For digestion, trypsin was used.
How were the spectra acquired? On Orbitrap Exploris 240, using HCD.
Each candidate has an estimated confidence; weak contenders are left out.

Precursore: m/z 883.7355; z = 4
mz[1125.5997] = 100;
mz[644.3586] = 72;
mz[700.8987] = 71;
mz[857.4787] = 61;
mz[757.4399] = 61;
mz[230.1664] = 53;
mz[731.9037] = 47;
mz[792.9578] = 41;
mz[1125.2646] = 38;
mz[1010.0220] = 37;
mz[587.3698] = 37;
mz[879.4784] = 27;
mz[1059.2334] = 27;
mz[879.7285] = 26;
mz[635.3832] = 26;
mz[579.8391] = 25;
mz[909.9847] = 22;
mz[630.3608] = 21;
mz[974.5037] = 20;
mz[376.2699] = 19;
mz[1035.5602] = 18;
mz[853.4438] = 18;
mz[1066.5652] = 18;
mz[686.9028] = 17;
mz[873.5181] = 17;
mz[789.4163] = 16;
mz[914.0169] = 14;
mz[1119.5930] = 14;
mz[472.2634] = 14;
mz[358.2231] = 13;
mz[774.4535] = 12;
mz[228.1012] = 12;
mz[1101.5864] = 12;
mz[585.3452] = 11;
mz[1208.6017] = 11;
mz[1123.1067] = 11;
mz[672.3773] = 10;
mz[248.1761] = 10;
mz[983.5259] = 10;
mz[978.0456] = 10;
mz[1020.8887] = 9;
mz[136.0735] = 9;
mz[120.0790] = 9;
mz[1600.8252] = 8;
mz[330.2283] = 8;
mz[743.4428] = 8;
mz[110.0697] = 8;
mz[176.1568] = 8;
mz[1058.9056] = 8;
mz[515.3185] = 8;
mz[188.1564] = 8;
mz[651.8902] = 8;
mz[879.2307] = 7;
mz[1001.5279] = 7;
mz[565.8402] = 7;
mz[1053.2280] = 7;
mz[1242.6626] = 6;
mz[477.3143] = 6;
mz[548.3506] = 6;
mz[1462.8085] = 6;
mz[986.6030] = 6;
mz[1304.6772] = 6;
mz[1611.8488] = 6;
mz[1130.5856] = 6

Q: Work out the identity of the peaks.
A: 376.2699 (y1 +K(tmt)) | 477.3143 (y2 +T) | 548.3506 (y3 +A) | 635.3832 (y4 +S) | 587.3698 (y9^2) | 651.8902 (y10^2 +E) | 1462.8085 (y11 +C(cam)) | 731.9037 (y11^2) | 789.4163 (y12^2 +D) | 853.4438 (y13^2 +Q) | 909.9847 (y14^2 +L) | 974.5037 (y15^2 +E) | 1010.0220 (y16^2 +A) | 1066.5652 (y17^2 +I) | 1123.1067 (y18^2 +L) | 1020.8887 (y23^3) | 1058.9056 (y24^3 +N) | 358.2231 (b1 +(tmt)-Q) | 472.2634 (b2 +N) | 585.3452 (b3 +L) | 672.3773 (b4 +S) | 515.3185 (b5^2 +K(tmt)) | 579.8391 (b6^2 +E) | 644.3586 (b7^2 +E) | 700.8987 (b8^2 +L) | 757.4399 (b9^2 +I) | 792.9578 (b10^2 +A) | 857.4787 (b11^2 +E) | 914.0169 (b12^2 +L) | 978.0456 (b13^2 +Q) | 1035.5602 (b14^2 +D) | 1208.6017 (b17^2 +C(cam)EG) | 774.4535 (y5-NH3) | 873.5181 (y6-NH3) | 986.6030 (y7-NH3) | 330.2283 (a1) | 879.2307 (p-H2O^4) | 879.4784 (p-NH3^4) | 230.1664 (intact tag) | 879.7285 (p-NH3^4 isotope) | 1059.2334 (y24^3 isotope)

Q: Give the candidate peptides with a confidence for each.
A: (tmt)-QNLSK(tmt)EELIAELQDC(cam)EGLIVRSATK(tmt)
Reliability: 99%